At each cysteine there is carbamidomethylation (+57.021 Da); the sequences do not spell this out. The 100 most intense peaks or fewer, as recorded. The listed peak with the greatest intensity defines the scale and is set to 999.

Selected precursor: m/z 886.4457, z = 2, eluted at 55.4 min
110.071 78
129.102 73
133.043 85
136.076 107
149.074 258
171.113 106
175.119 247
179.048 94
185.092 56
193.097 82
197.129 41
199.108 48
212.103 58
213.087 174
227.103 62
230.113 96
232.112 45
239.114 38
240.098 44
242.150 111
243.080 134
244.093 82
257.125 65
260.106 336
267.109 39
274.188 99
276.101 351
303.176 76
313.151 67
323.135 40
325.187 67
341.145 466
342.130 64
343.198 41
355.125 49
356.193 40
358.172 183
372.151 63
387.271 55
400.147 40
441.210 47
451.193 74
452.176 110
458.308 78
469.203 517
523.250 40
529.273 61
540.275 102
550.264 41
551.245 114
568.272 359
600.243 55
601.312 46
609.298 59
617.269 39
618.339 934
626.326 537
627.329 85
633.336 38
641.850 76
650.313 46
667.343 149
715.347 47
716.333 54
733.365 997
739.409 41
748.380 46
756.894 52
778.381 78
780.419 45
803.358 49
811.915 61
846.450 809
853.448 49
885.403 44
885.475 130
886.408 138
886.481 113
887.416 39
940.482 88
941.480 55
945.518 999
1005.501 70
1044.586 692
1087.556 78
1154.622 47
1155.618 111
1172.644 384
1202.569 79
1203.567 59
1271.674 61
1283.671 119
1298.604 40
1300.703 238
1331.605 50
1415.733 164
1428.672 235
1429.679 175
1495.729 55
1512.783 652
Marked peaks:
| m/z | ion |
|---|---|
| 175.12 | y1 +R |
| 274.19 | y2 +V |
| 387.27 | y3 +I |
| 458.31 | y4 +A |
| 618.34 | y5 +C |
| 733.37 | y6 +N[Deamidated] |
| 846.45 | y7 +I |
| 945.52 | y8 +V |
| 1044.59 | y9 +V |
| 1172.64 | y10 +Q |
| 1300.70 | y11 +Q |
| 1415.73 | y12 +D |
| 1512.78 | y13 +P |
| 756.89 | y13++ |
| 260.11 | b2 +MQ |
| 600.24 | b5 +PDQ |
| 601.31 | y5-NH3 |
| 716.33 | y6-NH3 |
| 1155.62 | y10-NH3 |
| 1283.67 | y11-NH3 |
| 748.38 | y13-NH3++ |
| 811.92 | y14-H2O++ |
| 243.08 | b2-NH3 |
| 232.11 | a2 |
| 185.09 | internal-PD-CO |
| 213.09 | internal-PD |
| 244.09 | internal-DQ |
| 257.13 | internal-QQ |
| 341.15 | internal-QPD |
| 356.19 | internal-QQV |
| 372.15 | internal-DQQ |
| 469.20 | internal-QPDQ |
| 568.27 | internal-PDQQV |
| 667.34 | internal-PDQQVV |
| 133.04 | C(cam) immonium |
Call: MQPDQQVVIN[Deamidated]CAIVR (confidence 99%)
Modifications: deamidation on N10
Share of listed intensity explained: 63%
Source protein: Vasodilator-stimulated phosphoprotein (VASP, P50552)
Protein's organism: Homo sapiens
Neutral mass: 1770.877 Da
Residues whose order the peaks leave open: M1-Q2

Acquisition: The sample comes from Homo sapiens. Conditions of this sample: clinical group: histologically normal; time: adult; material: urinary bladder; extract: basic reversed-phase peptide fractionation; method: basic reversed-phase fractionation, LTQ Orbitrap Elite; fraction: 04. The protein sample was treated with trypsin for digestion. These are HCD spectra.